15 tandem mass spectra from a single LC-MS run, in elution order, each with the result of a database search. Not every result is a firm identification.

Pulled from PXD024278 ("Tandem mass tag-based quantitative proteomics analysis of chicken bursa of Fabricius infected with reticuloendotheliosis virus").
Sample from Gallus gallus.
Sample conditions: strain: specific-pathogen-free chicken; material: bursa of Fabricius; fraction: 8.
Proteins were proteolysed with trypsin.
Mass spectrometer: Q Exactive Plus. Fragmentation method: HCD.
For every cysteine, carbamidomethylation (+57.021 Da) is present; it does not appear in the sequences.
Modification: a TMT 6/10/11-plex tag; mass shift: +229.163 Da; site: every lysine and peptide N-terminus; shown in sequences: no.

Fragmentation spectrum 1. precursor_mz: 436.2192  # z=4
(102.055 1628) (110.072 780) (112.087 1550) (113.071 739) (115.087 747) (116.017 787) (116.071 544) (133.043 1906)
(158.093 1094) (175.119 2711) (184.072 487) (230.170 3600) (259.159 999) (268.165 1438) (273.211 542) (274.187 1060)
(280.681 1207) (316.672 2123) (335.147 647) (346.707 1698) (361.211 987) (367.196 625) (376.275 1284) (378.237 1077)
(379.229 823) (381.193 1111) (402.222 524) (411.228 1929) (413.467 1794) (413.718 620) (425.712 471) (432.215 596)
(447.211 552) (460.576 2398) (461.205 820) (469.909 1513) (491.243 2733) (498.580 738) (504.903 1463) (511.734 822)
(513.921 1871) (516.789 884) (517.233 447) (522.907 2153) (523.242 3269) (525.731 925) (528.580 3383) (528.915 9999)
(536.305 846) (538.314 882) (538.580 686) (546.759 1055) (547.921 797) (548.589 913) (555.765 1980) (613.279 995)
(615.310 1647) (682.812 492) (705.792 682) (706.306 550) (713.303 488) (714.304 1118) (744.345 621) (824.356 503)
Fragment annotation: 175.119 is y1, 335.147 is y2, 346.707 is y3(2+), 411.228 is y4(2+), 491.243 is y5(2+), 555.765 is y6(2+), 613.279 is y7(2+), 361.211 is b1, 259.159 is b2(2+), 316.672 is b3(2+), 381.193 is b4(2+), 461.205 is b5(2+), 525.731 is b6(2+), 469.909 is b7(3+), 158.093 is y1-NH3, 402.222 is y4-H2O(2+), 546.759 is y6-H2O(2+), 682.812 is y8-NH3(2+), 615.310 is b3-NH3, 102.055 is imm E, 112.087 is imm R-NH3, 133.043 is imm C(cam), 230.170 is cleaved tag
First choice: MRDECEKCR
Estimated confidence: 0.99

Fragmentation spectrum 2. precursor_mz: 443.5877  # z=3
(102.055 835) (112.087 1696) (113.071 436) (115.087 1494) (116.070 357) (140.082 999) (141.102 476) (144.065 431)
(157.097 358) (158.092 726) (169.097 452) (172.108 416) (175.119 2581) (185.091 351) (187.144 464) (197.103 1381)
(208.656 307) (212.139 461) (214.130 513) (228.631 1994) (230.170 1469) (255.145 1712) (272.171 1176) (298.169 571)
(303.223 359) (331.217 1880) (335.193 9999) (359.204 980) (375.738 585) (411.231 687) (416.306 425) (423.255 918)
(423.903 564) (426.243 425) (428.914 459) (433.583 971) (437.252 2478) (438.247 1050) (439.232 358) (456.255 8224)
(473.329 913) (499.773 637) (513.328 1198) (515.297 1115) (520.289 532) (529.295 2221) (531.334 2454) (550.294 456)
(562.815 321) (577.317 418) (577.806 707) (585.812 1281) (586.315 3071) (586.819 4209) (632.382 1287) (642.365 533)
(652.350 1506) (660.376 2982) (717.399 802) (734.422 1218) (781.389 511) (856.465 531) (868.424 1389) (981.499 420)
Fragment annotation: 175.119 is y1, 272.171 is y2, 359.204 is y3, 456.255 is y4, 228.631 is y4(2+), 335.193 is y6(2+), 499.773 is y9(2+), 331.217 is b1, 531.334 is b3, 660.376 is b4, 717.399 is b5, 437.252 is b6(2+), 529.295 is b8(2+), 158.092 is y1-NH3, 255.145 is y2-NH3, 438.247 is y4-H2O, 439.232 is y4-NH3, 298.169 is y5-NH3(2+), 652.350 is y6-NH3, 781.389 is y7-NH3, 868.424 is y8-NH3, 513.328 is b3-H2O, 642.365 is b4-H2O, 856.465 is b6-NH3, 520.289 is b8-H2O(2+), 303.223 is a1, 416.306 is a2, 632.382 is a4, 157.097 is internal PS-CO, 185.091 is internal PS, 214.130 is internal GR, 102.055 is imm E, 112.087 is imm R-NH3, 230.170 is cleaved tag
First choice: TISEGRPSPR
Estimated confidence: 0.99

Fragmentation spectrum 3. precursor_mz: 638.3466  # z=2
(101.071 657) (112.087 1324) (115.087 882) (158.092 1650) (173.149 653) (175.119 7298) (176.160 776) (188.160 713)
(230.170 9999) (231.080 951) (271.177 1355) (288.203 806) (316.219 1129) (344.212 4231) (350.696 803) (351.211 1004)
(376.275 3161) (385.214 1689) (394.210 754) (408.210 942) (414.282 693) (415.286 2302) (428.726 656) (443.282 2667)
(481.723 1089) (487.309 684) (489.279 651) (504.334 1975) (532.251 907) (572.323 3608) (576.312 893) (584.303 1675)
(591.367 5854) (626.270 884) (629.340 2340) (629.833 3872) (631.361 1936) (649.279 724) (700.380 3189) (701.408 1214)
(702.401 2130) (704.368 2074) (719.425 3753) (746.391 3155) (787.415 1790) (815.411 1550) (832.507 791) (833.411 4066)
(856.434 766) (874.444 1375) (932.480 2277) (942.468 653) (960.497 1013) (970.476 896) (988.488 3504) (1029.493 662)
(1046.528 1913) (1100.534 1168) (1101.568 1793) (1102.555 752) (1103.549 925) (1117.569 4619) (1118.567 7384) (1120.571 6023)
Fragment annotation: 175.119 is y1, 288.203 is y2, 489.279 is y4, 576.312 is y5, 704.368 is y6, 833.411 is y7, 932.480 is y8, 344.212 is b1, 443.282 is b2, 572.323 is b3, 700.380 is b4, 787.415 is b5, 874.444 is b6, 988.488 is b7, 1101.568 is b8, 158.092 is y1-NH3, 271.177 is y2-NH3, 856.434 is b6-H2O, 970.476 is b7-H2O, 316.219 is a1, 415.286 is a2, 960.497 is a7, 629.340 is parent-H2O(2+), 629.833 is parent-NH3(2+), 101.071 is imm Q, 112.087 is imm R-NH3, 230.170 is cleaved tag
First choice: NVEQSSNLR
Estimated confidence: 0.99

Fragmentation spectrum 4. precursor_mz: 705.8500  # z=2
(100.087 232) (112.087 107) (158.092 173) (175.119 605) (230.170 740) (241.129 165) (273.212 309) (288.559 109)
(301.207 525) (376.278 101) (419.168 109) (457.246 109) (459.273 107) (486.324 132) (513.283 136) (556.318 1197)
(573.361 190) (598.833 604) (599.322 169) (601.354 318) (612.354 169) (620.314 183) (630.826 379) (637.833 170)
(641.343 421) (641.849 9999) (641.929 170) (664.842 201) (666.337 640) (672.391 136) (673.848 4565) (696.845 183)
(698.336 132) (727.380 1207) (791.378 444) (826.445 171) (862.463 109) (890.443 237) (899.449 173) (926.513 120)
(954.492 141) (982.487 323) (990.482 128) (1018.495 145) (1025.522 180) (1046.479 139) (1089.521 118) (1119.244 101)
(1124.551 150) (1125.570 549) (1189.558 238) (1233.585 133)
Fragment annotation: 175.119 is y1, 620.314 is y5, 301.207 is b1, 791.378 is b5, 890.443 is b6, 1018.495 is b7, 158.092 is y1-NH3, 457.246 is y4-CH4SO, 556.318 is y5-CH4SO, 899.449 is y8-CH4SO, 513.283 is b3-CH4SO, 612.354 is b4-CH4SO, 727.380 is b5-CH4SO, 826.445 is b6-CH4SO, 273.212 is a1, 673.848 is parent-CH4SO(2+), 696.845 is parent-H2O(2+), 112.087 is imm R-NH3, 230.170 is cleaved tag
First choice: AM[+15.9949]EVDVQAM[+15.9949]R
Estimated confidence: 0.90

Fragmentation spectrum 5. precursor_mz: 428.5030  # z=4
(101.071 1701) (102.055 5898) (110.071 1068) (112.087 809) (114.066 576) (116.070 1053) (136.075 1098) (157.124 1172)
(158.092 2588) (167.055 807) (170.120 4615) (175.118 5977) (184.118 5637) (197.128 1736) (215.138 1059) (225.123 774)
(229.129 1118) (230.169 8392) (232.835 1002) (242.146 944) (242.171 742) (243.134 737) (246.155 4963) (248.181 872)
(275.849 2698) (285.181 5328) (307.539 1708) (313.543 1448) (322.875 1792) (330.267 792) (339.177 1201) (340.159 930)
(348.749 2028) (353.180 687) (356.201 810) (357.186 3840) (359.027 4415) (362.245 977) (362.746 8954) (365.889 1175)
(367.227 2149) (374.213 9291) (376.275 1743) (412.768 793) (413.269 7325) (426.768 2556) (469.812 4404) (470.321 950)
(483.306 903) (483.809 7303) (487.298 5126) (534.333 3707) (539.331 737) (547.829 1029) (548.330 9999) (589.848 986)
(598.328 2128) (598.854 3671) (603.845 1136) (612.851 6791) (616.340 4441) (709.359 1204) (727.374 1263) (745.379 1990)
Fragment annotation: 175.118 is y1, 246.155 is y2, 374.213 is y3, 487.298 is y4, 616.340 is y5, 745.379 is y6, 367.227 is b1, 184.118 is b1(2+), 362.746 is b2(2+), 285.181 is b3(3+), 483.809 is b4(2+), 322.875 is b4(3+), 548.330 is b5(2+), 365.889 is b5(3+), 612.851 is b6(2+), 158.092 is y1-NH3, 229.129 is y2-NH3, 356.201 is y3-H2O, 357.186 is y3-NH3, 598.328 is y5-H2O, 727.374 is y6-H2O, 603.845 is b6-H2O(2+), 215.138 is internal EL-CO, 225.123 is internal EL-H2O, 243.134 is internal EL, 101.071 is imm Q, 102.055 is imm E, 110.071 is imm H, 112.087 is imm R-NH3, 230.169 is cleaved tag
First choice: HKELEELQAR
Estimated confidence: 0.99

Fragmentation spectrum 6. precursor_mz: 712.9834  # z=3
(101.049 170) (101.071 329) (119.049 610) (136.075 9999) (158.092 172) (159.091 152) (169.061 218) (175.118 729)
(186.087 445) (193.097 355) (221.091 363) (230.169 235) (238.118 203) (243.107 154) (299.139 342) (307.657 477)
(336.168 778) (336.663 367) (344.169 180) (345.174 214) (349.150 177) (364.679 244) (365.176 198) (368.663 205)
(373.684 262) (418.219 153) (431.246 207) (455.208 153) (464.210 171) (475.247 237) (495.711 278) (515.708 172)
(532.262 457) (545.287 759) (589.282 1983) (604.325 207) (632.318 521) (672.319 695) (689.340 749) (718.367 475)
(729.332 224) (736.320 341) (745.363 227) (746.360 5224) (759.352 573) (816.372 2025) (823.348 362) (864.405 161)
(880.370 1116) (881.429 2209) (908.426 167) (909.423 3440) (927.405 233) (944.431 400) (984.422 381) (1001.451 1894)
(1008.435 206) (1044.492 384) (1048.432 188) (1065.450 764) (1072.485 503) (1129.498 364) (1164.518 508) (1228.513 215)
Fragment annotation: 175.118 is y1, 418.219 is y3, 532.262 is y5, 589.282 is y6, 736.320 is y7, 368.663 is y7(2+), 823.348 is y8, 880.370 is y9, 1008.435 is y10, 1065.450 is y11, 1228.513 is y12, 431.246 is b3, 545.287 is b4, 632.318 is b5, 689.340 is b6, 746.360 is b7, 909.423 is b8, 1072.485 is b9, 1129.498 is b10, 158.092 is y1-NH3, 344.169 is y2-NH3, 336.663 is y7-CH4SO(2+), 759.352 is y8-CH4SO, 816.372 is y9-CH4SO, 944.431 is y10-CH4SO, 495.711 is y10-H2O(2+), 1001.451 is y11-CH4SO, 1048.432 is y11-NH3, 1164.518 is y12-CH4SO, 672.319 is b6-NH3, 729.332 is b7-NH3, 604.325 is a5, 718.367 is a7, 881.429 is a8, 1044.492 is a9, 186.087 is internal GQ, 193.097 is internal GY-CO, 221.091 is internal GY, 243.107 is internal GQG, 349.150 is internal YGQ, 101.071 is imm Q, 136.075 is imm Y, 159.091 is imm W, 230.169 is cleaved tag
First choice: GSGNSGGYYGQGSM[+15.9949]GGGGWR
Estimated confidence: 0.99

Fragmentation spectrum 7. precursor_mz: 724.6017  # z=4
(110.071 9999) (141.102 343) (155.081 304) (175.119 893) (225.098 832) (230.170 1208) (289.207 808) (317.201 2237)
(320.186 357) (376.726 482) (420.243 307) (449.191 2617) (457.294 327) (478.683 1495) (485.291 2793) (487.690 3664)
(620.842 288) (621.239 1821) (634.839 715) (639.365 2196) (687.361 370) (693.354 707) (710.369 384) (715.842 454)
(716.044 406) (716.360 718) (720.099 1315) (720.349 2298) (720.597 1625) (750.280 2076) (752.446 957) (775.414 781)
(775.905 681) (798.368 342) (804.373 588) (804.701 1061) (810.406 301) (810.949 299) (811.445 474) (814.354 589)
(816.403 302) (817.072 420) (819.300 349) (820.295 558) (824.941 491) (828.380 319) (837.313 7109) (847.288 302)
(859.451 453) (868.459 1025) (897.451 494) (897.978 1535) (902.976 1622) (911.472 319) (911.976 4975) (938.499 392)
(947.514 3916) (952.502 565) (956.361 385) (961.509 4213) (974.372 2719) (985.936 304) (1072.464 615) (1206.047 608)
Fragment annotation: 175.119 is y1, 449.191 is y3, 225.098 is y3(2+), 621.239 is y5, 750.280 is y6, 837.313 is y7, 974.372 is y8, 487.690 is y8(2+), 814.354 is y15(2+), 1072.464 is y20(2+), 1206.047 is y23(2+), 804.373 is y23(3+), 317.201 is b1, 485.291 is b3, 639.365 is b5, 752.446 is b6, 634.839 is b11(2+), 775.414 is b14(2+), 824.941 is b15(2+), 868.459 is b16(2+), 911.976 is b17(2+), 961.509 is b18(2+), 716.044 is b20(3+), 816.403 is b23(3+), 819.300 is y7-H2O, 956.361 is y8-H2O, 478.683 is y8-H2O(2+), 859.451 is b16-H2O(2+), 902.976 is b17-H2O(2+), 952.502 is b18-H2O(2+), 289.207 is a1, 457.294 is a3, 720.099 is parent-H2O(4+), 720.349 is parent-NH3(4+), 155.081 is internal PG, 110.071 is imm H, 230.170 is cleaved tag, 720.597 is parent-NH3(4+)+i, 804.701 is y23(3+)+i
First choice: SPAPGLSSGERPPSVSSVHSEGDCNR
Estimated confidence: 0.99

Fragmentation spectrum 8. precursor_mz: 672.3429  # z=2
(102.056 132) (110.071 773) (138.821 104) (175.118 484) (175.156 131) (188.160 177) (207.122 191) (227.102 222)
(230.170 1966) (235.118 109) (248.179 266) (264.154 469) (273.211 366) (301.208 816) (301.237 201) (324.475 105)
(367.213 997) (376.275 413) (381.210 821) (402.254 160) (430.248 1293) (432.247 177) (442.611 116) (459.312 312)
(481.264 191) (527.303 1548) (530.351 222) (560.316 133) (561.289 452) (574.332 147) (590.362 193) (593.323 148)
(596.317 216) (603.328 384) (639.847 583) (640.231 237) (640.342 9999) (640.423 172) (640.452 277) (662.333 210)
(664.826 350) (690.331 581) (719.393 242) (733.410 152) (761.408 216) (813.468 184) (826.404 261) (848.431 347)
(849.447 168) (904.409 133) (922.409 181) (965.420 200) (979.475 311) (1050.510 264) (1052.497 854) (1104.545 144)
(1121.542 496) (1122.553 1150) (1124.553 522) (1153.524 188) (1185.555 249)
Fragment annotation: 376.275 is y1, 301.208 is b1, 432.247 is b2, 561.289 is b3, 690.331 is b4, 719.393 is y4-CH4SO, 848.431 is y5-CH4SO, 979.475 is y6-CH4SO, 904.409 is b6-CH4SO, 273.211 is a1, 662.333 is a4, 640.342 is parent-CH4SO(2+), 102.056 is imm E, 230.170 is cleaved tag
First choice: AMEEM[+15.9949]MK
Estimated confidence: 0.60
Runners-up: AMEEMM[+15.9949]K (confidence 0.30)
The peaks do not settle the modification site.

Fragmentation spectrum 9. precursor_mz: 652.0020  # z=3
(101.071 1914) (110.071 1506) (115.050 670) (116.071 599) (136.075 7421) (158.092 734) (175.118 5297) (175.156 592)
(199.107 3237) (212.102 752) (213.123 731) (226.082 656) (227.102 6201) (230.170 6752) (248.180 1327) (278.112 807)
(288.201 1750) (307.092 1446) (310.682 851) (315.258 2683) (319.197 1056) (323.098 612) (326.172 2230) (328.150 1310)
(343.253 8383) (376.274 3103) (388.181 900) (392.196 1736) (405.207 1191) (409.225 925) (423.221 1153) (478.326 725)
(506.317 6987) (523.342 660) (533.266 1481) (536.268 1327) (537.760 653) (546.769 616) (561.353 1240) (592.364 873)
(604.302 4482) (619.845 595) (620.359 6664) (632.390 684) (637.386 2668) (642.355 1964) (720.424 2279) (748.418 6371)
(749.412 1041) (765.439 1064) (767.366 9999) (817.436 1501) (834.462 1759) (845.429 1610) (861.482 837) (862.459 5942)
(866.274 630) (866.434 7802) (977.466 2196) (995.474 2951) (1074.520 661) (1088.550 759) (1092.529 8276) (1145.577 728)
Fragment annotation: 175.118 is y1, 405.207 is y3, 533.266 is y4, 604.302 is y5, 767.366 is y6, 866.434 is y7, 995.474 is y8, 1092.529 is y9, 546.769 is y9(2+), 343.253 is b1, 506.317 is b2, 620.359 is b3, 748.418 is b4, 862.459 is b5, 1088.550 is b7, 158.092 is y1-NH3, 388.181 is y3-NH3, 977.466 is y8-H2O, 1074.520 is y9-H2O, 537.760 is y9-H2O(2+), 845.429 is b5-NH3, 315.258 is a1, 478.326 is a2, 592.364 is a3, 720.424 is a4, 834.462 is a5, 199.107 is internal PE-CO, 212.102 is internal NP, 227.102 is internal PE, 278.112 is internal YN, 326.172 is internal PEV, 101.071 is imm Q, 136.075 is imm Y, 230.170 is cleaved tag
First choice: IYNQNPEVYAQTER
Estimated confidence: 0.99

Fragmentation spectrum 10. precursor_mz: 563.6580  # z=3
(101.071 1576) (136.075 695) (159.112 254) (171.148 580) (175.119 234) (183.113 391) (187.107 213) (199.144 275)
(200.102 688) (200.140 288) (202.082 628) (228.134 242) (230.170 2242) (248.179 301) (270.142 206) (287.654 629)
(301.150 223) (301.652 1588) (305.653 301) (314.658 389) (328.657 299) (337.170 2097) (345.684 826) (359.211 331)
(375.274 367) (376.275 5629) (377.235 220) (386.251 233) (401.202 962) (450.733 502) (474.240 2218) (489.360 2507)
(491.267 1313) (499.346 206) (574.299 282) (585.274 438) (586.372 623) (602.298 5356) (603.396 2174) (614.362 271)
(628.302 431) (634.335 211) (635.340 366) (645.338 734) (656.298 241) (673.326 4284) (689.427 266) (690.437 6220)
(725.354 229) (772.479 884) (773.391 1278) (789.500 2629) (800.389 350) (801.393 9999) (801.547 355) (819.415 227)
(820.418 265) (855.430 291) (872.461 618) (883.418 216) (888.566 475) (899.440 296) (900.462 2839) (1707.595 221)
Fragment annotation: 376.275 is y1, 489.360 is y2, 603.396 is y3, 690.437 is y4, 789.500 is y5, 888.566 is y6, 359.211 is b1, 474.240 is b2, 602.298 is b3, 673.326 is b4, 801.393 is b5, 900.462 is b6, 586.372 is y3-NH3, 772.479 is y5-NH3, 386.251 is y5-H2O(2+), 585.274 is b3-NH3, 574.299 is a3, 645.338 is a4, 872.461 is a6, 159.112 is internal VS-CO, 171.148 is internal VV-CO, 187.107 is internal VS, 199.144 is internal VV, 200.102 is internal QA, 200.140 is internal QV-CO, 202.082 is internal SN, 228.134 is internal QV, 301.150 is internal VSN, 101.071 is imm Q, 230.170 is cleaved tag
First choice: EDQAQVVSNLK
Estimated confidence: 0.99

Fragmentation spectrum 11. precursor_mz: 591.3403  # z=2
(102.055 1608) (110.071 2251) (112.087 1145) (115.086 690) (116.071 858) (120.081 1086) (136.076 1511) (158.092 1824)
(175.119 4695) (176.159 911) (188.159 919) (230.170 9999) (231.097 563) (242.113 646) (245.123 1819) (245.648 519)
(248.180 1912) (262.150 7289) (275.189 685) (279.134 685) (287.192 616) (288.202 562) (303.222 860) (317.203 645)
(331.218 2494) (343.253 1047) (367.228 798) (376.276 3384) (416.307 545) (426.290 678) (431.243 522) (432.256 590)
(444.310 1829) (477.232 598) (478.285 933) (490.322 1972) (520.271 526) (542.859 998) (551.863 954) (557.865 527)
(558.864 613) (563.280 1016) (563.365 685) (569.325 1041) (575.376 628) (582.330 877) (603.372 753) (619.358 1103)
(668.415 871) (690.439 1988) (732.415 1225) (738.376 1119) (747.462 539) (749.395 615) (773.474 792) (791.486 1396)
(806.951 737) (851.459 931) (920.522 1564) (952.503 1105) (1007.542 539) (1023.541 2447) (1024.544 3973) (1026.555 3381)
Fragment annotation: 175.119 is y1, 262.150 is y2, 738.376 is y6, 851.459 is y7, 331.218 is b1, 690.439 is b4, 791.486 is b5, 920.522 is b6, 158.092 is y1-NH3, 245.123 is y2-NH3, 426.290 is b2-H2O, 773.474 is b5-H2O, 303.222 is a1, 416.307 is a2, 582.330 is parent-H2O(2+), 477.232 is internal FVTE, 102.055 is imm E, 112.087 is imm R-NH3, 120.081 is imm F, 230.170 is cleaved tag
First choice: TLFVTESR
Estimated confidence: 0.99

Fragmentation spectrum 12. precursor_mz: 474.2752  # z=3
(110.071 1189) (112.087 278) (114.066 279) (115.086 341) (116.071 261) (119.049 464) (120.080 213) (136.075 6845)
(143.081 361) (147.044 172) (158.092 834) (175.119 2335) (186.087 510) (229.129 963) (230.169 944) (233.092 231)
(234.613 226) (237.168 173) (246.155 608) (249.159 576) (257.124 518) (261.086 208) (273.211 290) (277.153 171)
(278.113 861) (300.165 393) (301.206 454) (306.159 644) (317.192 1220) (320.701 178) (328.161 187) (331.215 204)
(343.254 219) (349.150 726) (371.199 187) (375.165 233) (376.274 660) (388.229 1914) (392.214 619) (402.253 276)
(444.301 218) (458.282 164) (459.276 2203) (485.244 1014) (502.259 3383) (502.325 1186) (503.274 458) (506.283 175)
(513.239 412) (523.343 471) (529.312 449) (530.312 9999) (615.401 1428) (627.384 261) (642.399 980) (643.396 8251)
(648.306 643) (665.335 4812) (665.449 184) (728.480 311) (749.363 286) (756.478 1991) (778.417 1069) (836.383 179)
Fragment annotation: 175.119 is y1, 246.155 is y2, 317.192 is y3, 388.229 is y4, 665.335 is y6, 778.417 is y7, 301.206 is b1, 402.253 is b2, 459.276 is b3, 530.312 is b4, 643.396 is b5, 756.478 is b6, 158.092 is y1-NH3, 229.129 is y2-NH3, 300.165 is y3-NH3, 371.199 is y4-NH3, 485.244 is y5-NH3, 648.306 is y6-NH3, 273.211 is a1, 615.401 is a5, 728.480 is a6, 115.086 is internal AA-CO, 143.081 is internal AA, 186.087 is internal NA, 249.159 is internal LY-CO, 257.124 is internal NAA, 277.153 is internal LY, 278.113 is internal YN, 328.161 is internal NAAA, 349.150 is internal YNA, 112.087 is imm R-NH3, 136.075 is imm Y, 230.169 is cleaved tag
First choice: ATGALLYNAAAR
Estimated confidence: 0.99

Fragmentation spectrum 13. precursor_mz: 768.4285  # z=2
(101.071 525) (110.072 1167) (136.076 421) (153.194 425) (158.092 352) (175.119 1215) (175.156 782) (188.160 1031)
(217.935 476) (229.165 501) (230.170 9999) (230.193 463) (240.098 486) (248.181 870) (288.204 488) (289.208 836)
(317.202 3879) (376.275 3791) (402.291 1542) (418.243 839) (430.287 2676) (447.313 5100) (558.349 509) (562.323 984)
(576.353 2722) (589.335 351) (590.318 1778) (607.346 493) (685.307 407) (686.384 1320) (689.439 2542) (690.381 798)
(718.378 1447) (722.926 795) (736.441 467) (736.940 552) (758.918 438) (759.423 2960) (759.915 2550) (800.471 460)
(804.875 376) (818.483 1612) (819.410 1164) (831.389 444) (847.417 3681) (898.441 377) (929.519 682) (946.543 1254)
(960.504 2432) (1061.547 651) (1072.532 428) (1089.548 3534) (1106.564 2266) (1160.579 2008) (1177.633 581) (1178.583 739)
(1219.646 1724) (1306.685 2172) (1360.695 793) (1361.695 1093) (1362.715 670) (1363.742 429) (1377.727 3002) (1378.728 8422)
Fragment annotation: 376.275 is y1, 447.313 is y2, 576.353 is y3, 689.439 is y4, 818.483 is y5, 946.543 is y6, 1106.564 is y7, 1219.646 is y8, 317.202 is b1, 430.287 is b2, 590.318 is b3, 718.378 is b4, 847.417 is b5, 960.504 is b6, 1089.548 is b7, 1160.579 is b8, 558.349 is y3-H2O, 800.471 is y5-H2O, 929.519 is y6-NH3, 289.208 is a1, 402.291 is a2, 562.323 is a3, 690.381 is a4, 1061.547 is a7, 759.423 is parent-H2O(2+), 759.915 is parent-NH3(2+), 101.071 is imm Q, 230.170 is cleaved tag
First choice: SLCQELEAK
Estimated confidence: 0.99

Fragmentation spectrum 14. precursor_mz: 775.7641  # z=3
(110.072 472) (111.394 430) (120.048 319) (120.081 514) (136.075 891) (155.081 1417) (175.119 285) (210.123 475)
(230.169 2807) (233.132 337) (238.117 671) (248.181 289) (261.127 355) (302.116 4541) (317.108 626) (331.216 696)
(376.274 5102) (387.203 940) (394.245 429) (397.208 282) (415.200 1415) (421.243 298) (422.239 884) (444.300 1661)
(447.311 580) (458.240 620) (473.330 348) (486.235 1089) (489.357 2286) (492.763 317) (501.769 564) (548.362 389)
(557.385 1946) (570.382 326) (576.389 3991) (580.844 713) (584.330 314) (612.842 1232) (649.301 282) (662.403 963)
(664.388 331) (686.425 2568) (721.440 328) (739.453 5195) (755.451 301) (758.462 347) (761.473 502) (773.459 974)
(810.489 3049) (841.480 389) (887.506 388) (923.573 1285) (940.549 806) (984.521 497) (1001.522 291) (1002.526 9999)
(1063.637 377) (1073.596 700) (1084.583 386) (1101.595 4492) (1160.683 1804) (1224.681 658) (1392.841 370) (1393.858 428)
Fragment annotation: 376.274 is y1, 489.357 is y2, 576.389 is y3, 739.453 is y4, 810.489 is y5, 923.573 is y6, 1224.681 is y9, 612.842 is y9(2+), 331.216 is b1, 444.300 is b2, 557.385 is b3, 686.425 is b4, 773.459 is b5, 887.506 is b6, 1002.526 is b7, 1101.595 is b8, 721.440 is y4-H2O, 1063.637 is y8-CH4SO, 1160.683 is y9-CH4SO, 580.844 is y9-CH4SO(2+), 755.451 is b5-H2O, 984.521 is b7-H2O, 1073.596 is a8, 155.081 is internal PG, 233.132 is internal M[+15.9949]L-CO, 261.127 is internal M[+15.9949]L, 302.116 is internal PGM[+15.9949], 317.108 is internal SND, 415.200 is internal PGM[+15.9949]L, 486.235 is internal PGM[+15.9949]LA, 649.301 is internal PGM[+15.9949]LAY, 136.075 is imm Y, 230.169 is cleaved tag
First choice: TILESNDVPGM[+15.9949]LAYSLK
Estimated confidence: 0.99

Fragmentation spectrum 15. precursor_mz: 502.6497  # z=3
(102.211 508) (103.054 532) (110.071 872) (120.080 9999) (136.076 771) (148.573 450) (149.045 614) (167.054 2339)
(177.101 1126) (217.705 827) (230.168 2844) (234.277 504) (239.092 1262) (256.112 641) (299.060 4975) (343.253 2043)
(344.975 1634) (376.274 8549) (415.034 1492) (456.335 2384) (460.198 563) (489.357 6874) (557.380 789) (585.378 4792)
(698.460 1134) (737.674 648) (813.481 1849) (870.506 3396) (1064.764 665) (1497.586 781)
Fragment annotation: 376.274 is y1, 489.357 is y2, 343.253 is b1, 456.335 is b2, 585.378 is b3, 698.460 is b4, 813.481 is b5, 870.506 is b6, 557.380 is a3, 120.080 is imm F, 230.168 is cleaved tag
First choice: LLELDGFLK
Estimated confidence: 0.99